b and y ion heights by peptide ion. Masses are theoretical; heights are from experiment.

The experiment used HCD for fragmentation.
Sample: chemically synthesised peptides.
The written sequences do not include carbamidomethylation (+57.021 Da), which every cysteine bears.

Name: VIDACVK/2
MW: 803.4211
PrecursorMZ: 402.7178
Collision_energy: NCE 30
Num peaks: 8
147.113 13 y1
213.160 11 b2
246.181 13 y2
328.187 2 b3
406.212 12 y3
477.249 25 y4
592.276 100 y5
705.360 34 y6

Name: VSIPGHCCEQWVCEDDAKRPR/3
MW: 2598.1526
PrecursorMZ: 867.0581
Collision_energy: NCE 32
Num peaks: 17
175.119 11 y1
187.108 16 b2
272.172 16 y2
314.206 32 y5^2+
371.720 18 y6^2+
573.770 6 y9^2+
623.304 7 y10^2+
627.405 17 y5
742.432 10 y6
780.373 6 y12^2+
857.459 5 y7
924.909 24 y14^2+
1004.925 54 y15^2+
1073.454 11 y16^2+
1101.965 26 y17^2+
1150.491 100 y18^2+
1207.033 5 y19^2+

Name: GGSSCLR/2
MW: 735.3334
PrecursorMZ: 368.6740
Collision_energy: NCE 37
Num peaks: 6
115.050 16 b2
175.119 100 y1
288.203 58 y2
448.234 43 y3
535.266 42 y4
622.298 14 y5

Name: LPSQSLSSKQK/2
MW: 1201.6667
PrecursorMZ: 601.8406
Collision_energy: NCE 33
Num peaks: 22
147.113 7 y1
211.144 10 b2
275.171 6 y2
298.176 3 b3
403.266 2 y3
426.235 3 b4
453.256 2 y8^2+
490.298 5 y4
496.772 13 y9^2+
513.267 4 b5
528.788 2 b10^2+
545.299 100 y10^2+
577.330 13 y5
626.351 1 b6
690.414 9 y6
713.383 1 b7
777.446 23 y7
905.505 9 y8
928.510 6 b9
992.537 36 y9
1056.568 3 b10
1089.590 8 y10

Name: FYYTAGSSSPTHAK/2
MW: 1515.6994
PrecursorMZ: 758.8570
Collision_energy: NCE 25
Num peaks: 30
147.113 4 y1
218.150 8 y2
311.139 69 b2
355.209 5 y3
436.217 1 y9^2+
456.257 1 y4
471.736 6 y10^2+
474.202 21 b3
522.259 10 y11^2+
553.309 16 y5
575.250 14 b4
603.791 69 y12^2+
640.341 14 y6
646.287 11 b5
685.323 12 y13^2+
703.309 4 b6
727.373 22 y7
790.341 3 b7
814.405 21 y8
871.427 100 y9
877.373 1 b8
942.464 61 y10
964.405 1 b9
1043.512 67 y11
1061.457 1 b10
1162.505 1 b11
1206.575 42 y12
1299.564 4 b12
1369.638 1 y13
1370.601 3 b13

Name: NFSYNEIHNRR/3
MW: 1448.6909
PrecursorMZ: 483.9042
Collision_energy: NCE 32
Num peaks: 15
175.119 7 y1
223.135 1 y3^2+
262.119 5 b2
291.665 3 y4^2+
331.220 1 y2
348.207 10 y5^2+
349.151 1 b3
412.728 5 y6^2+
445.263 1 y3
469.749 21 y7^2+
551.281 47 y8^2+
582.322 1 y4
594.797 100 y9^2+
668.331 14 y10^2+
695.406 1 y5